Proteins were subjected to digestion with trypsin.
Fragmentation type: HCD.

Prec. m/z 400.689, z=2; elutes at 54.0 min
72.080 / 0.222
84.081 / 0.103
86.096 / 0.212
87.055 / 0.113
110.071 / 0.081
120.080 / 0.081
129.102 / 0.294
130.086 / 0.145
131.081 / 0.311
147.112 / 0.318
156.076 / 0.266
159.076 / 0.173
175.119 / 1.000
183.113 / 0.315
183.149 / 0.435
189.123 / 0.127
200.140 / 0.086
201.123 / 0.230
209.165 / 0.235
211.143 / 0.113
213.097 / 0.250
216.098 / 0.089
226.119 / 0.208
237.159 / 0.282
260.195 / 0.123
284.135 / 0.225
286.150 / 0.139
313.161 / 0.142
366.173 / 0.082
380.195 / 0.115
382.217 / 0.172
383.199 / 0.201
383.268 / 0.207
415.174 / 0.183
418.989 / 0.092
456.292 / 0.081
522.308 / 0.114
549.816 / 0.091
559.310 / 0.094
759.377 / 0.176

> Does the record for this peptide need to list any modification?
No, none.

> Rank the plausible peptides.
SANLMAGH (0.99)

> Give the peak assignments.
[(86.096, "imm. L/I"), (87.055, "imm. N"), (110.071, "imm. H"), (131.081, "a2"), (156.076, "y1"), (159.076, "b2"), (213.097, "y2"), (284.135, "y3"), (415.174, "y4")]